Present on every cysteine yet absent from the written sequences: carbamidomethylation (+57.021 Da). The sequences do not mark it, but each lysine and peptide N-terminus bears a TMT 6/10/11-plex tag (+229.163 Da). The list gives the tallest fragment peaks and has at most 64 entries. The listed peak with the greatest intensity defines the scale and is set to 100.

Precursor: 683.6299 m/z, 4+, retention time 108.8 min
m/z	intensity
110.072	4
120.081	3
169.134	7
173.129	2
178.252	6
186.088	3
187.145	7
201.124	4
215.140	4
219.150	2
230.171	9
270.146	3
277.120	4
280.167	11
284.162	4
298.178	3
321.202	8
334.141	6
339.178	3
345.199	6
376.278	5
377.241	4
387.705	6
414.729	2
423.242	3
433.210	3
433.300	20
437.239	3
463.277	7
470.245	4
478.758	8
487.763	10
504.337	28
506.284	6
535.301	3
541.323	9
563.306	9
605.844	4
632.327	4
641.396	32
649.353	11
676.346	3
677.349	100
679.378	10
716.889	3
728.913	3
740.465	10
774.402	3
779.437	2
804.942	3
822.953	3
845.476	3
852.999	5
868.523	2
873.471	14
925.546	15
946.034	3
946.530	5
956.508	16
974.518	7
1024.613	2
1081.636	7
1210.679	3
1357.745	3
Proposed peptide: FEGNPVTLSTVFEGVGQVHAGK, 0.99
Modified residues: only the fixed ones | Monoisotopic mass: 2730.4747 Da | Matched intensity: 82% | Backbone bonds with an ion: 21 of 21 | From protein: Dihydroxy-acid dehydratase (ilvD, B8FU95) | Protein positions: 150-171 | Protein's organism: Desulfitobacterium hafniense | Precursor neutral mass: 2730.490 Da | Residues the ladder does not order: none
Peaks accounted for:
110.072	4	H immonium
120.081	3	F immonium
169.134	7	unknown
173.129	2	int VT-CO
178.252	6	unknown
186.088	3	int GQ
187.145	7	int TL-CO
201.124	4	int VT
215.140	4	int TL
219.150	2	unknown
230.171	9	tag ion
270.146	3	unknown
277.120	4	int FE
280.167	11	int PVT-H2O
284.162	4	unknown
298.178	3	int PVT
321.202	8	y4^2
334.141	6	int FEG
339.178	3	unknown
345.199	6	unknown
376.278	5	y1
377.241	4	b1
387.705	6	unknown
414.729	2	unknown
423.242	3	unknown
433.210	3	int VFEG
433.300	20	y2
437.239	3	unknown
463.277	7	y7^2
470.245	4	unknown
478.758	8	unknown
487.763	10	unknown
504.337	28	y3
506.284	6	b2
535.301	3	unknown
541.323	9	y9^2
563.306	9	b3
605.844	4	y10^2
632.327	4	unknown
641.396	32	y4
649.353	11	a4
676.346	3	unknown
677.349	100	b4
679.378	10	y11^2
716.889	3	unknown
728.913	3	y12^2
740.465	10	y5
774.402	3	b5
779.437	2	y13^2
804.942	3	unknown
822.953	3	y14^2
845.476	3	a6
852.999	5	unknown
868.523	2	y6
873.471	14	b6
925.546	15	y7
946.034	3	unknown
946.530	5	a7
956.508	16	b7-H2O
974.518	7	b7
1024.613	2	y8
1081.636	7	y9
1210.679	3	y10
1357.745	3	y11

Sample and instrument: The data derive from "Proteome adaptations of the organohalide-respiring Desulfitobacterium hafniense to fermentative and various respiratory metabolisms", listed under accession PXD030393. This sample is of Desulfitobacterium hafniense DCB-2 origin. Sample conditions: strain: DCB-2; material: cells; extract: OFF-Gel peptide fraction; fraction: 05. For digestion, trypsin was used. Setup: Orbitrap Fusion Lumos, HCD.